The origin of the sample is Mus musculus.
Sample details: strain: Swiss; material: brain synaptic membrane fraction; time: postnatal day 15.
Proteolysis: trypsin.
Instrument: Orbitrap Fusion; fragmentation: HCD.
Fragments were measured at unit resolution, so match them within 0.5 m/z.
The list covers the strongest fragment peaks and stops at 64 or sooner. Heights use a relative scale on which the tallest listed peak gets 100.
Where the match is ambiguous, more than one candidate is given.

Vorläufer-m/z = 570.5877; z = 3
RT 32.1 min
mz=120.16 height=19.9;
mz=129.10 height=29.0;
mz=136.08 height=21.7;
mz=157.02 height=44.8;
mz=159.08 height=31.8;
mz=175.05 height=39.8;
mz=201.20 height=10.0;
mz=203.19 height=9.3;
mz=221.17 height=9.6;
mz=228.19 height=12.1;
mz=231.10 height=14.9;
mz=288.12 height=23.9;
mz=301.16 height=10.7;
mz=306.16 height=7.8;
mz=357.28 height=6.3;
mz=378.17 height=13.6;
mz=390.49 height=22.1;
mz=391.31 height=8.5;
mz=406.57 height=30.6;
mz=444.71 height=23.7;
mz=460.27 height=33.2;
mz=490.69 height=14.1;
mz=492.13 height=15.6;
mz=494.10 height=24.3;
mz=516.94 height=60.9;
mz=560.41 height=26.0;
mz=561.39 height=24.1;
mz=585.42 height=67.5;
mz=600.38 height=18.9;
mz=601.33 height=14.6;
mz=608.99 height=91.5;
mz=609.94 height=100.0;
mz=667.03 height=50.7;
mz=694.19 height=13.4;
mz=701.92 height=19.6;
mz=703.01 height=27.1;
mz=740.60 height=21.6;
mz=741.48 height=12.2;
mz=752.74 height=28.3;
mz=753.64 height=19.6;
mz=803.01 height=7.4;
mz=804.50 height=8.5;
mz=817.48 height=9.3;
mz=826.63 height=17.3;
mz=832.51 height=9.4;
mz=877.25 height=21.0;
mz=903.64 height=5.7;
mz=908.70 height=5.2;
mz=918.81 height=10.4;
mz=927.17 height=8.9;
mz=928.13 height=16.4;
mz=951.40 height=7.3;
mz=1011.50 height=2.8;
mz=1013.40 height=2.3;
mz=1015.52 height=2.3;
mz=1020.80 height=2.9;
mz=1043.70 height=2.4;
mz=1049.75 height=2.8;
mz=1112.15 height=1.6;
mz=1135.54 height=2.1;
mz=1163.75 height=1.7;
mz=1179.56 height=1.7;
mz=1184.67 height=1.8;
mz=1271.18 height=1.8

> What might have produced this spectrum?
1. DDFYHLSQEDRER (confidence 99%)

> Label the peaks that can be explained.
Imm-F 120.16; Imm-Y 136.08; y1-H2O 157.02; y1 175.05; a2 203.19; b2 231.10; y4++ 288.12; b3 378.17; y3 460.27; y11+++ 494.10; y8++ 516.94; y9++ 585.42; y10++ 667.03; y11++ 740.60; y6 832.51; y8-NH3 1015.52; b9 1135.54

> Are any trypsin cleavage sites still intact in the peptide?
1, on the C-terminal side of R11.

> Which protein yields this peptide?
Vezatin (Vezt, Q3ZK22), residues 559 to 571.